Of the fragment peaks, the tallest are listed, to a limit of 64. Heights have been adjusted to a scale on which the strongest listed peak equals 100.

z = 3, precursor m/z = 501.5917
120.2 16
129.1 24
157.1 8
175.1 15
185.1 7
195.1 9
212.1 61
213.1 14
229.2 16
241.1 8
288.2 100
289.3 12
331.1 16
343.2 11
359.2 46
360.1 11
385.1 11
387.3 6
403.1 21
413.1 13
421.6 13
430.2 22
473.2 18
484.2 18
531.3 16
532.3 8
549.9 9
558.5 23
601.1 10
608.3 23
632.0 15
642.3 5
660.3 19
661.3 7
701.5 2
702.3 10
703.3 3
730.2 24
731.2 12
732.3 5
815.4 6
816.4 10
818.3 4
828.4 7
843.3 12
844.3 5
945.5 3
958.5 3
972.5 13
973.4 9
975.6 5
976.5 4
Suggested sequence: [Gln->pyro-Glu]-QEFGREIEKDIR
ID confidence: confident, 99%
Modifications: cyclisation to pyroglutamate on the N-terminus | Share of listed intensity explained: 51% | Precursor neutral mass: 1501.753 Da | Stretches of unproven order: Q1-E2, G4-R5
Ion assignments:
120.2 immonium F
157.1 y1-H2O
175.1 y1
241.1 b2
288.2 y2
385.1 y3-H2O
387.3 y6(2+)
403.1 y3
413.1 b7-H2O(2+)
531.3 y4
558.5 y9(2+)
601.1 b5
608.3 b10(2+)
632.0 y10(2+)
642.3 y5-H2O
660.3 y5
661.3 y5+i
730.2 b6
731.2 b6+i
843.3 b7
844.3 b7+i
972.5 b8
973.4 b8+i

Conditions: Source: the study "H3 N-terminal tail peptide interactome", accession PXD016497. Species of origin: Xenopus laevis. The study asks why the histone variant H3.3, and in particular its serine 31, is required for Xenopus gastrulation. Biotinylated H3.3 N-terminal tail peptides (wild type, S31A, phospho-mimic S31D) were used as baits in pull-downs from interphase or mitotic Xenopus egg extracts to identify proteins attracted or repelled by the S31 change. Enzyme: trypsin. MS2 spectra: HCD, acquired on Orbitrap Fusion. Fragment m/z values are accurate only to about 0.5.